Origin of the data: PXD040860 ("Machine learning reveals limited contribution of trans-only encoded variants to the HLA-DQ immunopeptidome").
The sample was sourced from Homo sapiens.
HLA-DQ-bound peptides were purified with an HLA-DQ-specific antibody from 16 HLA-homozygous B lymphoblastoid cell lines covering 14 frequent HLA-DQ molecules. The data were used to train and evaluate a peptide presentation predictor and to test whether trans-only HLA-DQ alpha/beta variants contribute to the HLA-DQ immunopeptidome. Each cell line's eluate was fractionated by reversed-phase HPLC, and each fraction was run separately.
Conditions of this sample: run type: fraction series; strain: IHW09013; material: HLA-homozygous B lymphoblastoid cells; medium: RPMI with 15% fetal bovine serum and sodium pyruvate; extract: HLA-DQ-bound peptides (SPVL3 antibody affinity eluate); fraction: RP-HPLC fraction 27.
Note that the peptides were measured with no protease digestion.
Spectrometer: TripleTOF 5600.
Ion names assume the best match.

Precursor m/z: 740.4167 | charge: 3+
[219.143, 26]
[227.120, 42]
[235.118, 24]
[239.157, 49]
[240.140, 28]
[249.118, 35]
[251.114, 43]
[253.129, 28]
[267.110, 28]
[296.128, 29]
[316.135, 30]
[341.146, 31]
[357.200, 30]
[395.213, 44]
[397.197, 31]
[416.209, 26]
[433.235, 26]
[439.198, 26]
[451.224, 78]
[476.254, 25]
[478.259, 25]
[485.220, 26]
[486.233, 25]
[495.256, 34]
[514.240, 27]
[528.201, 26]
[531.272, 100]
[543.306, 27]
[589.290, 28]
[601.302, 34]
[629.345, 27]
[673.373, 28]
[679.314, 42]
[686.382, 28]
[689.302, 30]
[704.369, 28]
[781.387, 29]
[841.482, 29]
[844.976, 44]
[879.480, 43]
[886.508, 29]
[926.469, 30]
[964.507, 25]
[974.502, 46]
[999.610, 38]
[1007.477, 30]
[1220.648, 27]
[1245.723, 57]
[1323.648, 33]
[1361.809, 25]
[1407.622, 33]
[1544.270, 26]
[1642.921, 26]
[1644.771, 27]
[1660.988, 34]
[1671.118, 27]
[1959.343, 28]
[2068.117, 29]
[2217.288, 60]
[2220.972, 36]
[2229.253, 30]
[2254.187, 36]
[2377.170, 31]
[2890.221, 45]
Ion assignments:
y5 531.27
b11 1245.72
y9 974.50
b15^2 844.98
b9 999.61
b8 886.51
y8-18 841.48
y5-17 514.24
y11 1220.65
y4-18 416.21
Candidate sequences:
- LPSEKAIFLFVDKTVPQSSL, probability 60%